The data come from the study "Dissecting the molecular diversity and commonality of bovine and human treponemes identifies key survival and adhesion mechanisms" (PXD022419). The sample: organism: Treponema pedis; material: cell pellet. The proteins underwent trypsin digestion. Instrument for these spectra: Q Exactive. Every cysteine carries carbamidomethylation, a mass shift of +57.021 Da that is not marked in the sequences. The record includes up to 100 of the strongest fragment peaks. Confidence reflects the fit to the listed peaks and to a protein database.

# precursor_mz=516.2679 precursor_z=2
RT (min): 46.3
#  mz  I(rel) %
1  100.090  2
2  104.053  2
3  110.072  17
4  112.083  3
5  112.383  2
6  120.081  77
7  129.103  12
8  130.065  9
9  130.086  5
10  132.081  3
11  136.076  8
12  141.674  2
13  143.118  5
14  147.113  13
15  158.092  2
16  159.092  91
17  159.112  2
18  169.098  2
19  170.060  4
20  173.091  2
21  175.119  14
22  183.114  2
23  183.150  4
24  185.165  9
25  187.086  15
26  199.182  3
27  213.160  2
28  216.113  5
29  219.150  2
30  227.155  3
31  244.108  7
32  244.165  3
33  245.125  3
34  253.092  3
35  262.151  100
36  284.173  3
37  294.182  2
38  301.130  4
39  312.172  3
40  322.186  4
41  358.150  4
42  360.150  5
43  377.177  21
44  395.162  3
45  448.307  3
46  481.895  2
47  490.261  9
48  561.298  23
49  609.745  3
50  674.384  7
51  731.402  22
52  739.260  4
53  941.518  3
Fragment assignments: 175.119 -> y1 +R, 262.151 -> y2 +S, 377.177 -> y3 +N(+0.98), 490.261 -> y4 +I, 561.298 -> y5 +A, 674.384 -> y6 +L, 731.402 -> y7 +G, 301.130 -> b3 +GGW, 358.150 -> b4 +G, 158.092 -> y1-NH3, 245.125 -> y2-NH3, 360.150 -> y3-NH3, 216.113 -> internal-GW-CO, 244.108 -> internal-GW, 159.092 -> Imm-W
Proposed peptides:
1) GGWGLAIN(+0.98)SR | 99%
Mass error: +1.6 ppm | Cleavages seen: 7 of 9 | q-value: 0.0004 | Protein: Family 1 extracellular solute-binding protein (TPE_2451, S5ZWW4) | Location: 310-319 | Observed mass: 1030.521 Da | Order not fixed by the main ion series: G1-W3